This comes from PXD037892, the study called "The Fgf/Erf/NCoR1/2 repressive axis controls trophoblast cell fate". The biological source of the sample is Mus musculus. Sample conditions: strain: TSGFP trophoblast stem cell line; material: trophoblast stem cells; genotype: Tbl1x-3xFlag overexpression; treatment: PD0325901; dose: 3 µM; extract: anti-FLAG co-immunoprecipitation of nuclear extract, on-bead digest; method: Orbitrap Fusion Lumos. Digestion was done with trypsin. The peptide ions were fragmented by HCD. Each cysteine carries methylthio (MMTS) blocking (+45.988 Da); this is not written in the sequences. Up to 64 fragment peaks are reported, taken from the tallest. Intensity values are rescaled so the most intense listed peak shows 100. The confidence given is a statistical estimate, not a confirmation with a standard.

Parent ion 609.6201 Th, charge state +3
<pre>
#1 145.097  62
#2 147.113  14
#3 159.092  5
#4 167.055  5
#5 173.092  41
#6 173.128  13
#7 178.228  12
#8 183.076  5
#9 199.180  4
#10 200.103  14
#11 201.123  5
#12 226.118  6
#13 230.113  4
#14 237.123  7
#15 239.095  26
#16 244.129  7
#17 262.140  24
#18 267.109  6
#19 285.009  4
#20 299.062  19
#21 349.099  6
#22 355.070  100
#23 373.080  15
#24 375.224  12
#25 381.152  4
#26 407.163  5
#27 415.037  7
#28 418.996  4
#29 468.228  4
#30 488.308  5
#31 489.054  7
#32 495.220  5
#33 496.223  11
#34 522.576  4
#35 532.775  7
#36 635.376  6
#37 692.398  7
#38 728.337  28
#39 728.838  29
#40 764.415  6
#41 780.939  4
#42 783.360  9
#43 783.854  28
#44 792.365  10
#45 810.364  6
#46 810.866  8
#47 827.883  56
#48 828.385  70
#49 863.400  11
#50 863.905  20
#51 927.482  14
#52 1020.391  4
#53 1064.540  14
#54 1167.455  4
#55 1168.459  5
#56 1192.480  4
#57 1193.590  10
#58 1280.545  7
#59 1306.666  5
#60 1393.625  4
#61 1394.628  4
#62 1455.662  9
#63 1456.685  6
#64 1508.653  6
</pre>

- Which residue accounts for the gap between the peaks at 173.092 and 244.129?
  Delta = 71.037; match: alanine (A) (residue mass 71.037).

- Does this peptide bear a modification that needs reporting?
  Negative.

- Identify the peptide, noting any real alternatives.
  TAAQCLEHYEFLLDK
Assignment confidence: 99%

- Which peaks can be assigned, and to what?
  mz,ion
147.113,y1
262.140,y2
375.224,y3
488.308,y4
635.376,y5
764.415,y6
927.482,y7
1064.540,y8
532.775,y8(2+)
1193.590,y9
1306.666,y10
1455.662,y11
728.337,y11(2+)
792.365,y12(2+)
827.883,y13(2+)
863.400,y14(2+)
173.092,b2
244.129,b3
1192.480,b10
783.360,b13(2+)
783.854,y12-17(2+)
226.118,b3-18
145.097,a2
200.103,int AQ
267.109,int EH
349.099,int AQC
728.838,y11(2+) 13C
828.385,y13(2+) 13C
863.905,y14(2+) 13C

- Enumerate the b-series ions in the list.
  b2, b3, b10 and b13.

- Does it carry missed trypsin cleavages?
  Zero missed sites.

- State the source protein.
  Cell division cycle 5-like protein (Cdc5l, Q6A068), residues 92 to 106 (shared; other genes: 1).

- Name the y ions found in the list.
  y1, y2, y3, y4, y5, y6, y7, y8, y9, y10, y11, y12, y13 and y14.